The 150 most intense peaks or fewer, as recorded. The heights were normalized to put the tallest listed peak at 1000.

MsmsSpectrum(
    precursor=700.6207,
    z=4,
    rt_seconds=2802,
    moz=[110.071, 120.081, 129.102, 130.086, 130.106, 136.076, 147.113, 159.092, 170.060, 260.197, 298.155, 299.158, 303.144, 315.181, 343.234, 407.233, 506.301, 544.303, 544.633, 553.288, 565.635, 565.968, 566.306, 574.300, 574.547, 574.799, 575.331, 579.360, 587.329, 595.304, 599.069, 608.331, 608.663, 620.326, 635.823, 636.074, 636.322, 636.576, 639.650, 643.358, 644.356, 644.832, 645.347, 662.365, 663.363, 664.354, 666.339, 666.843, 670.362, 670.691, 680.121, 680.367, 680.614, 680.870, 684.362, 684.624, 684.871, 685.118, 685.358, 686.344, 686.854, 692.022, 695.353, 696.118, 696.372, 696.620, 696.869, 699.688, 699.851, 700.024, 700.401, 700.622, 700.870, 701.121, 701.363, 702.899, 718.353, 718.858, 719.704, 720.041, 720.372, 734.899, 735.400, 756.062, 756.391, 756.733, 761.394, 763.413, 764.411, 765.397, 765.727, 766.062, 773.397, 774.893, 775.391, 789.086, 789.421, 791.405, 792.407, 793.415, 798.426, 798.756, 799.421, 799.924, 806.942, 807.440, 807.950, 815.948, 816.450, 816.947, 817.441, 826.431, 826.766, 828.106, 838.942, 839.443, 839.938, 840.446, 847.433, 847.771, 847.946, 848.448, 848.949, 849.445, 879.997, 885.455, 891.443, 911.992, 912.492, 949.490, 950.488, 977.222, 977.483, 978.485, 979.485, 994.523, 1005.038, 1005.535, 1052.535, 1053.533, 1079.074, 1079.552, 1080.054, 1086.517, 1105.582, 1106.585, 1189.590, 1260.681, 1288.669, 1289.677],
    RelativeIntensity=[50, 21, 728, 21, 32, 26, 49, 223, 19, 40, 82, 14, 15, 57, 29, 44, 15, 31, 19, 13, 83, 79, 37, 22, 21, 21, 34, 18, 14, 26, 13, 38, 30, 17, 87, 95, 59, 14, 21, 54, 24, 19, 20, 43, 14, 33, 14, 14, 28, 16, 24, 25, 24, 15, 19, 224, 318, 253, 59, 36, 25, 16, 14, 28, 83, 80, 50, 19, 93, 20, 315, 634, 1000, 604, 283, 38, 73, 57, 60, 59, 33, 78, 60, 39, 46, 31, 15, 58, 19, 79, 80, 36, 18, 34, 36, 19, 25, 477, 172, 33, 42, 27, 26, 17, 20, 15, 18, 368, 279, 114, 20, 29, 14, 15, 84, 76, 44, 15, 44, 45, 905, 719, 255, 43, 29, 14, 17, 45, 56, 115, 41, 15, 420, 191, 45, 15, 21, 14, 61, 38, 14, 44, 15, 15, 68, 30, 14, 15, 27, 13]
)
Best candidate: YRALASEWKPEIRLPSGSDHVM[Oxidation]LK
ID confidence: 99%
Precursor error: -0.0 ppm
Matched intensity: 81%
Species: Mus musculus
Neutral mass: 2798.454 Da
What each peak is: 110.071 imm(H), 129.102 y1-H2O, 130.086 y1-NH3, 130.106 y1-H2O 13C, 136.076 imm(Y), 147.113 y1, 159.092 imm(W), 260.197 y2, 303.144 b2-NH3, 315.181 int(WK), 343.234 y3-CH4SO, 407.233 y3, 506.301 y4, 553.288 b9++, 565.635 y15+++, 565.968 y15+++ 13C, 566.306 y15+++ 13C2, 575.331 b5, 579.360 y5-CH4SO, 608.331 y16+++, 608.663 y16+++ 13C, 643.358 y5, 644.356 y5 13C, 662.365 b6, 663.363 b6 13C, 666.339 b11++, 666.843 b11++ 13C, 670.362 y17+++, 670.691 y17+++ 13C, 684.624 p-CH4SO++++, 684.871 p-CH4SO++++ 13C, 685.118 p-CH4SO++++ 13C2, 696.118 p-H2O++++, 696.372 p-NH3++++, 696.620 p-NH3++++ 13C, 696.869 p-NH3++++ 13C2, 700.622 p++++, 700.870 p++++ 13C, 701.121 p++++ 13C2, 702.899 y13-CH4SO++, 719.704 b19+++, 720.041 b19+++ 13C, 720.372 b19+++ 13C2, 734.899 y13++, 735.400 y13++ 13C, 763.413 a7, 764.411 a7 13C, 765.397 b20+++, 765.727 b20+++ 13C, 766.062 b20+++ 13C2, 773.397 b7-H2O, 791.405 b7, 792.407 b7 13C, 793.415 b7 13C2, 798.426 b21+++, 798.756 b21+++ 13C, 815.948 y15-CH4SO++, 816.450 y15-CH4SO++ 13C, 816.947 y15-CH4SO++ 13C2, 817.441 y15-CH4SO++ 13C3, 838.942 y15-H2O++, 839.443 y15-H2O++ 13C, 839.938 y15-H2O++ 13C2, 840.446 y15-H2O++ 13C3, 847.433 b22+++, 847.771 b22+++ 13C, 847.946 y15++, 848.448 y15++ 13C, 848.949 y15++ 13C2, 849.445 y15++ 13C3, 879.997 y16-CH4SO++, 911.992 y16++, 912.492 y16++ 13C, 949.490 a8, 950.488 a8 13C, 977.483 b8, 978.485 b8 13C, 979.485 b8 13C2, 1005.038 y17++, 1005.535 y17++ 13C, 1079.074 b19++, 1086.517 y10, 1105.582 b9, 1106.585 b9 13C

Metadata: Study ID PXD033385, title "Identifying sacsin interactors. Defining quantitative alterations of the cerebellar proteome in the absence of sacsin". Organisms in this study: Homo sapiens and Mus musculus. Experimental condition: strain: C57BL/6; material: cerebellum; genotype: Sacs knockout; extract: whole tissue lysate (8 M urea); method: Orbitrap Exploris 480. Protease: trypsin. For these spectra the fragmentation method was HCD.